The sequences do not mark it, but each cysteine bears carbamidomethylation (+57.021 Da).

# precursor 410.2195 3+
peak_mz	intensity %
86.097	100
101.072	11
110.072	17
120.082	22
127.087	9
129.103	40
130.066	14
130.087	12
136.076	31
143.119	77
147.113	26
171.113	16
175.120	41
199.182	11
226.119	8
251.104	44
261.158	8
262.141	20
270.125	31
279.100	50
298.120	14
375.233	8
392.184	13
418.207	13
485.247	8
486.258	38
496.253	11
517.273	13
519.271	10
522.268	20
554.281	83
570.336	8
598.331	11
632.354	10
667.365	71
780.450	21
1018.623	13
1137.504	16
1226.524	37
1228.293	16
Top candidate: AVDYLIGQGHR
ID confidence: near certain
Alternative assignments: none
Theoretical neutral mass: 1227.6360 Da
Matched intensity: 56%
Backbone bonds with an ion: 5 of 10
Observed mass: 1227.637 Da
Order taken from the database: A1-V2, D3-Y4, G7-H10
Labelled peaks: 86.097 = L/I immonium, 554.281 = y5, 143.119 = a2, 667.365 = y6, 279.100 = DY internal, 251.104 = DY-CO internal, 175.120 = y1, 136.076 = Y immonium, 780.450 = y7, 110.072 = H immonium, 171.113 = b2, 392.184 = DYL internal, 101.072 = Q immonium

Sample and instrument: The material is from Enterobacter cloacae. Experimental condition: strain: ATCC 23355; material: cell lysate; extract: streptavidin enrichment of click-labelled proteins. The proteins had been digested by trypsin. The measurements were made on Q Exactive Plus. The software merged each recognised isotope cluster into one peak at charge 1.